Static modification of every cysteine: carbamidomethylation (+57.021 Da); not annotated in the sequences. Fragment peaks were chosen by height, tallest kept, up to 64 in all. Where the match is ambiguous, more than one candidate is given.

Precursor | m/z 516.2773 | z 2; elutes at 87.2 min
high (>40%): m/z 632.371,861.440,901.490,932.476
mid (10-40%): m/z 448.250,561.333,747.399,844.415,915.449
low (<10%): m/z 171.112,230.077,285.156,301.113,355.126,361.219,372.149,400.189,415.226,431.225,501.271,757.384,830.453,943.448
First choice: VANDAISSVR
Confidence in the match: 0.99
Formula: C42H74N14O16; Error: -0.7 ppm; Cleavages seen: 7 of 9; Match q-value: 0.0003; Taxon: Physcomitrium patens; Order not shown by the fragments: S8-R10
Peak assignments:
361.219 → y3
448.250 → y4
561.333 → y5
632.371 → y6
747.399 → y7
861.440 → y8
431.225 → y8++
932.476 → y9
171.112 → b2
285.156 → b3
844.415 → y8-NH3
915.449 → y9-NH3
230.077 → internal ND
301.113 → internal AND
372.149 → internal ANDA

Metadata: Sample from Physcomitrium patens. Digest: trypsin. MS/MS acquired on LTQ Orbitrap Velos.